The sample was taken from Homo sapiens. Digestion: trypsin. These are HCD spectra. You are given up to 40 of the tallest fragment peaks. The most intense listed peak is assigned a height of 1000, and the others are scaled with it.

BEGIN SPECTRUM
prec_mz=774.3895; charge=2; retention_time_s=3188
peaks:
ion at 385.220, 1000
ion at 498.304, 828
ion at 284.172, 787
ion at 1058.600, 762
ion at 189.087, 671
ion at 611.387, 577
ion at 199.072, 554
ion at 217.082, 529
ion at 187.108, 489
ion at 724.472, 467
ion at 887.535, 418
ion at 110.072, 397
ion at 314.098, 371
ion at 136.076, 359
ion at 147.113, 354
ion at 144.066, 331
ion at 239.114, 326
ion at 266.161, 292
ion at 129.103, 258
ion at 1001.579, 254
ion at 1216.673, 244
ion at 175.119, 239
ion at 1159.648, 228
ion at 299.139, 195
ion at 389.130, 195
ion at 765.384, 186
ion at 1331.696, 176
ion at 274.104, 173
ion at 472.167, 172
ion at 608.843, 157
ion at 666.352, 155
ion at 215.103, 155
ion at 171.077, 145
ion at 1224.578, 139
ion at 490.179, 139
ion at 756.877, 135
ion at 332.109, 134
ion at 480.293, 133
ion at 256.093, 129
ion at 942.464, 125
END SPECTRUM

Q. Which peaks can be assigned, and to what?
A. 147.113 (y1), 284.172 (y2), 385.220 (y3), 498.304 (y4), 611.387 (y5), 724.472 (y6), 887.535 (y7), 1001.579 (y8), 1058.600 (y9), 1159.648 (y10), 1216.673 (y11), 608.843 (y11(2+)), 1331.696 (y12), 666.352 (y12(2+)), 217.082 (b2), 332.109 (b3), 389.130 (b4), 490.179 (b5), 129.103 (y1-H2O), 266.161 (y2-H2O), 480.293 (y4-H2O), 199.072 (b2-H2O), 314.098 (b3-H2O), 472.167 (b5-H2O), 189.087 (a2), 765.384 (prec-H2O(2+)), 239.114 (internal-TH), 256.093 (internal-TDG-H2O), 274.104 (internal-TDG), 110.072 (Imm-H), 136.076 (Imm-Y)

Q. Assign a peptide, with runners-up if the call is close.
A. DTDGTGNYLLLTHK (confidence 99%)

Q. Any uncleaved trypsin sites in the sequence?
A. No, none.